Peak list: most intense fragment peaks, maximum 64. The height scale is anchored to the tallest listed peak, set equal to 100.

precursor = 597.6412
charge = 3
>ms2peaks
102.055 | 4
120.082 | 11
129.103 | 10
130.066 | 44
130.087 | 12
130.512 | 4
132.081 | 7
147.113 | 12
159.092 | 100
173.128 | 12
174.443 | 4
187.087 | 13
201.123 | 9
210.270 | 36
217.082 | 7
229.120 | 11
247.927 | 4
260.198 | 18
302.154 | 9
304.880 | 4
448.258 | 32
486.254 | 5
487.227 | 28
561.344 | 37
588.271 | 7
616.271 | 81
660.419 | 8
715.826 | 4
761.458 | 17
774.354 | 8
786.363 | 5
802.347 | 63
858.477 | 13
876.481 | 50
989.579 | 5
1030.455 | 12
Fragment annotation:
147.113 → y1+ +K
260.198 → y2+ +L
448.258 → y4+ +GM
561.344 → y5+ +L
660.419 → y6+ +V
761.458 → y7+ +T
876.481 → y8+ +D
989.579 → y9+ +L
487.227 → b5+
616.271 → b6+ +E
802.347 → b7+ +W
1030.455 → b9+ +LD
129.103 → y1-H2O+
130.087 → y1-NH3+
858.477 → y8-H2O+
588.271 → a6+
774.354 → a7+
173.128 → TV-CO internal
201.123 → TV internal
217.082 → DT internal
229.120 → LD internal
302.154 → LGM internal
102.055 → E immonium
159.092 → W immonium
Candidate sequences:
#1 GRSADEWLDTVLGMLK	very strong, 99%
Modifications: none | Monoisotopic mass: 1789.9033 Da | Intensity explained: 80% | Protein match: Transcription-repair-coupling factor (mfd, P37474) | Observed mass: 1789.902 Da | Order not shown by the fragments: G1-D5, G13-M14

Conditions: This sample is of Bacillus subtilis subsp. subtilis str. 168 origin. Peptides were generated by digestion with trypsin. Note that the instrument was Q Exactive.